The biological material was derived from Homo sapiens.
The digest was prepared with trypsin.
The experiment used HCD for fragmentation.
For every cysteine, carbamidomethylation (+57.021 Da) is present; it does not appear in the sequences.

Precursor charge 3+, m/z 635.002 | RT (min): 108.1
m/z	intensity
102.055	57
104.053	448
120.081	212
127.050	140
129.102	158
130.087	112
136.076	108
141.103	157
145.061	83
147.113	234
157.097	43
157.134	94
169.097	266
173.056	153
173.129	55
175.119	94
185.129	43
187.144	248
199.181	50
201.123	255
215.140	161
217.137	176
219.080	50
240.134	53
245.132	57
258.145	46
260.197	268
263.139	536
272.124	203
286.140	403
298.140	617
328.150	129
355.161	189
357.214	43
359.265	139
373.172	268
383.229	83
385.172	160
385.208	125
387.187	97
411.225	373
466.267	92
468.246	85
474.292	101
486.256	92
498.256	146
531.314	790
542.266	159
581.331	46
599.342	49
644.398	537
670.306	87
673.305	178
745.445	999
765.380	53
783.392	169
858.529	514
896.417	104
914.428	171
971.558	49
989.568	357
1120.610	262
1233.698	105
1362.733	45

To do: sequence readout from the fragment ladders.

Precursor m/z = 635.002, charge = 3+, neutral mass = 1901.984 Da.

From the C-terminus, the y series, with water plus one proton (19.018) as its origin:
y1 147.113: +128.095 = K
y2 260.197: +113.084 = L/I
y3 359.265: +99.068 = V
y4 474.292: +115.027 = D
y5 531.314: +57.022 = G
y6 644.398: +113.084 = L/I
y7 745.445: +101.047 = T
y8 858.529: +113.084 = L/I
y9 989.568: +131.039 = M
y10 1120.610: +131.042 = M
y11 1233.698: +113.088 = L/I
y12 1362.733: +129.035 = E
Between the last y ion and the whole peptide (MH+): 540.26 = an unread stretch

b ions: N-terminus first, starting mass one proton (1.007):
b2 173.056: +172.049 = possibly D + G (order not shown)
b3 286.140: +113.084 = L/I
b4 373.172: +87.032 = S
b 670.306: +297.134 = an unread stretch
b 783.392: +113.086 = L/I
b 914.428: +131.036 = M

Across the two ladders, b 373.172 to the complement of y 1362.733: 168.09 = possibly A + P (order not shown)

These steps get as far as {172.049}LS{168.09}ELMMLTLGDVLK, leaving the gaps open. I and L are not distinguished.

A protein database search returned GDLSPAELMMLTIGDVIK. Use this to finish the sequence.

- GD: calculated 172.048, observed 172.049
- PA: calculated 168.090, observed 168.09
Its calculated mass is 1901.984 Da, and the precursor gives 1901.984.

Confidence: confident
What each peak is: 102.055 -> imm. E, 104.053 -> imm. M, 129.102 -> y1-H2O, 130.087 -> y1-NH3, 141.103 -> int PA-CO, 145.061 -> a2, 147.113 -> y1, 169.097 -> int PA, 173.056 -> b2, 173.129 -> int LS-CO, 187.144 -> int LT-CO, 201.123 -> int LS, 215.140 -> int LT, 217.137 -> int LM-CO, 245.132 -> int LM, 258.145 -> a3, 260.197 -> y2, 272.124 -> int GDV, 286.140 -> b3, 298.140 -> int PAE, 355.161 -> b4-H2O, 359.265 -> y3, 373.172 -> b4, 385.172 -> int SPAE, 385.208 -> int IGDV, 387.187 -> int TIGD, 411.225 -> int PAEL, 474.292 -> y4, 531.314 -> y5, 542.266 -> int PAELM, 644.398 -> y6, 670.306 -> b7, 673.305 -> int PAELMM, 745.445 -> y7, 765.380 -> b8-H2O, 783.392 -> b8, 858.529 -> y8, 896.417 -> b9-H2O, 914.428 -> b9, 971.558 -> y9-H2O, 989.568 -> y9, 1120.610 -> y10, 1233.698 -> y11, 1362.733 -> y12